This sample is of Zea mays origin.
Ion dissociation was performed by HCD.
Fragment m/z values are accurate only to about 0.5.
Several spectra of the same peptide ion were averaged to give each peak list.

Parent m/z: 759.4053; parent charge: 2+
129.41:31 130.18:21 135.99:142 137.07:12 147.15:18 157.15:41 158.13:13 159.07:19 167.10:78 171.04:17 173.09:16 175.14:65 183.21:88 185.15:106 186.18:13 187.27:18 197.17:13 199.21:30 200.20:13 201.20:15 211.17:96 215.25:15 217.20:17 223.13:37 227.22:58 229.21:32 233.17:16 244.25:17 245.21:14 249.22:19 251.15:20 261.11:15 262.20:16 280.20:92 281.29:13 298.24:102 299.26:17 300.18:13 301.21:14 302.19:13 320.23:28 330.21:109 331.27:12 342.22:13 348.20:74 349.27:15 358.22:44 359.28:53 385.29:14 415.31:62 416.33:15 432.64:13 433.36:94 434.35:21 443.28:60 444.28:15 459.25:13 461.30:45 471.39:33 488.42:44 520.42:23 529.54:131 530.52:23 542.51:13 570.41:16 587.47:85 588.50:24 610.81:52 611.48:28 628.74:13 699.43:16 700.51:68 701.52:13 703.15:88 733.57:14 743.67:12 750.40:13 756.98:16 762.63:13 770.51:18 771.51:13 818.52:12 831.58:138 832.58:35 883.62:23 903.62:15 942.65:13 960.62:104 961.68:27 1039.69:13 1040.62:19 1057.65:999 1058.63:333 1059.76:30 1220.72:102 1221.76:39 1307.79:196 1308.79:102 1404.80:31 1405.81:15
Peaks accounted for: {"y1 +R": 175.14, "y3 +AI": 359.28, "y4 +E": 488.42, "y5 +V": 587.47, "y6 +I": 700.51, "y7 +M": 831.58, "y8 +E": 960.62, "y9 +P": 1057.65, "y9++": 529.54, "y10 +Y": 1220.72, "y10++": 610.81, "y11 +S": 1307.79, "y12 +P": 1404.80, "y12++": 703.15, "b2 +LP": 211.17, "b3 +S": 298.24, "b4 +Y": 461.30, "y1-H2O": 157.15, "y4-NH3": 471.39, "y9-H2O++": 520.42, "b3-H2O": 280.20, "b4-H2O": 443.28, "a2": 183.21, "a4": 433.36, "b4-H2O isotope": 444.28, "y5 isotope": 588.50, "y6 isotope": 701.52, "y7 isotope": 832.58, "y8 isotope": 961.68, "y9 isotope": 1058.63, "y10 isotope": 1221.76, "y11 isotope": 1308.79, "y12 isotope": 1405.81}
ID: LPSYPEMIVEAIR - very strong, 99%
Calculated mass: 1516.7960 Da; Cleavages seen: 11 of 12; Stretches of unproven order: A11-I12